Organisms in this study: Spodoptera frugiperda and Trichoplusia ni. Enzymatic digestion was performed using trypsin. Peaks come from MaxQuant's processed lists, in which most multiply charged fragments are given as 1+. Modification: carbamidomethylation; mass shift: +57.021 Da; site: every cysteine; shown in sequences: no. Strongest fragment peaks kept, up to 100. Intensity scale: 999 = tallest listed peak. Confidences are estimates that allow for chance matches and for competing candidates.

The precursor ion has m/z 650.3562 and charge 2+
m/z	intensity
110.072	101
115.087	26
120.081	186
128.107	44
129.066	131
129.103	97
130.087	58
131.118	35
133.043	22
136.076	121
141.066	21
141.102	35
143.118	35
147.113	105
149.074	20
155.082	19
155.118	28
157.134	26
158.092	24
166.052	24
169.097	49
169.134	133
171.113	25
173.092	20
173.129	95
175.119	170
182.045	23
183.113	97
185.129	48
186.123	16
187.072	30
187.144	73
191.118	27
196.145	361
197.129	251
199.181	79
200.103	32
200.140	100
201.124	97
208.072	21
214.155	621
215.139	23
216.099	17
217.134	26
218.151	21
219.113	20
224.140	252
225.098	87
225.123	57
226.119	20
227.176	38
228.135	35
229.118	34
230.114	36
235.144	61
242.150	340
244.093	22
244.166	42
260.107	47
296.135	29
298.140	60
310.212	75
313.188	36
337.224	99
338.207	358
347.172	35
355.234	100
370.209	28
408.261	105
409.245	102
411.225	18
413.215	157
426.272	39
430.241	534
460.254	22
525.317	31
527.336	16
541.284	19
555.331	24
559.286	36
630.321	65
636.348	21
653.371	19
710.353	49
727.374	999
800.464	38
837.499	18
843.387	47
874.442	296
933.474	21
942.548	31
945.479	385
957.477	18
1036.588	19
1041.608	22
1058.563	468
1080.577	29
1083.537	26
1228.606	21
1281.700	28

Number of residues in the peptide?
It has 12 residues.

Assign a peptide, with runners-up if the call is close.
QIIAFPAEPGTR 99%

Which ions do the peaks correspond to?
120.081 imm F, 141.102 int(PA-CO), 155.082 int(PG), 157.134 int(IA-CO), 158.092 y1-NH3, 169.097 int(PA), 175.119 y1, 185.129 int(IA), 191.118 int(AF-CO), 199.181 int(II-CO), 214.155 a2, 219.113 int(AF), 224.140 b2-H2O, 225.123 b2-NH3, 227.176 int(II), 242.150 b2, 298.140 int(PAE), 337.224 b3-H2O, 338.207 b3-NH3, 355.234 b3, 408.261 b4-H2O, 409.245 b4-NH3, 413.215 y4-NH3, 426.272 b4, 430.241 y4, 555.331 b5-H2O, 559.286 y5, 630.321 y6, 653.371 b6-NH3, 710.353 y7-NH3, 727.374 y7, 874.442 y8, 945.479 y9, 1058.563 y10